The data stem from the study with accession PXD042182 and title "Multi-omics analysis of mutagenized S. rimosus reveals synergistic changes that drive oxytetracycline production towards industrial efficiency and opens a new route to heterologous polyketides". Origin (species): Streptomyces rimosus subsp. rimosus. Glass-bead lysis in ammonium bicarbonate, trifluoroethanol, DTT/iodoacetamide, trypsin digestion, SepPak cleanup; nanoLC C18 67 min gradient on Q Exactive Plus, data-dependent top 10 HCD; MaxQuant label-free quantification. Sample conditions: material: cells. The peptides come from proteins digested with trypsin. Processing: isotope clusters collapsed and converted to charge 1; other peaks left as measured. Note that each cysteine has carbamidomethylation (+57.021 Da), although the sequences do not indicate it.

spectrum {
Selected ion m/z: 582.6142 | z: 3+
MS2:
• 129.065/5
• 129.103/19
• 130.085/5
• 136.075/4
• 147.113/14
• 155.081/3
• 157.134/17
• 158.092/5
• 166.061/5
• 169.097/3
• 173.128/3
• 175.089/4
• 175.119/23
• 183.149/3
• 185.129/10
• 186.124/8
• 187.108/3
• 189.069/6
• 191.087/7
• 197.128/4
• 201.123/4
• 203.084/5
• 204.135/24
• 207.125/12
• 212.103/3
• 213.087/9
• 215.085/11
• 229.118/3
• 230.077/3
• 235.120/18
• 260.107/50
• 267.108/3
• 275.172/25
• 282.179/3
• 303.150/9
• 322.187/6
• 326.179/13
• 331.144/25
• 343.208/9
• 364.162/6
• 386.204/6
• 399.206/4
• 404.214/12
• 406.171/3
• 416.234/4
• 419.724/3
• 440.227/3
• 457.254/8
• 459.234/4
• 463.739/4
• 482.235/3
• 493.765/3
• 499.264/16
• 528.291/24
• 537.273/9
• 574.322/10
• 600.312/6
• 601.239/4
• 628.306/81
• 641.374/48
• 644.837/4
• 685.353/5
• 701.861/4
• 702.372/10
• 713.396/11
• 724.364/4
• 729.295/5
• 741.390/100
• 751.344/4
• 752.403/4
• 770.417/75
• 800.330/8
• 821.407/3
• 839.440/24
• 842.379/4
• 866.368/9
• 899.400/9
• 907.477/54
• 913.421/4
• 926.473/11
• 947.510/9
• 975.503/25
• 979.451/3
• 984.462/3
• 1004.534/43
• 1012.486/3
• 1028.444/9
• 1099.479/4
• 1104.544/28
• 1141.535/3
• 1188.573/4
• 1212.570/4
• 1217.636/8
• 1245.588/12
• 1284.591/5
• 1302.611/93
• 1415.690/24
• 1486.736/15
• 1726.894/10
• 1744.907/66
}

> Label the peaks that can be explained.
147.113: y(1) +K, 204.135: y(2) +G, 275.172: y(3) +A, 404.214: y(4) +E, 574.322: y(6) +AV, 839.440: y(8) +HQ, 926.473: y(9) +S, 463.739: y(9) 2+, 537.273: y(10) 2+ +F, 1188.573: y(11) +D, 1245.588: y(12) +G, 1302.611: y(13) +G, 1415.690: y(14) +I, 1486.736: y(15) +A, 129.065: b(2) +AG, 260.107: b(3) +M, 331.144: b(4) +A, 129.103: y(1)-H2O, 130.085: y(1)-NH3, 186.124: y(2)-H2O, 187.108: y(2)-NH3, 386.204: y(4)-H2O, 685.353: y(7)-NH3, 1284.591: y(13)-H2O, 303.150: a(4), 230.077: internal-GGD

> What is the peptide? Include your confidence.
AGMAIGGDFSHQAVEAGK
Match probability: 0.99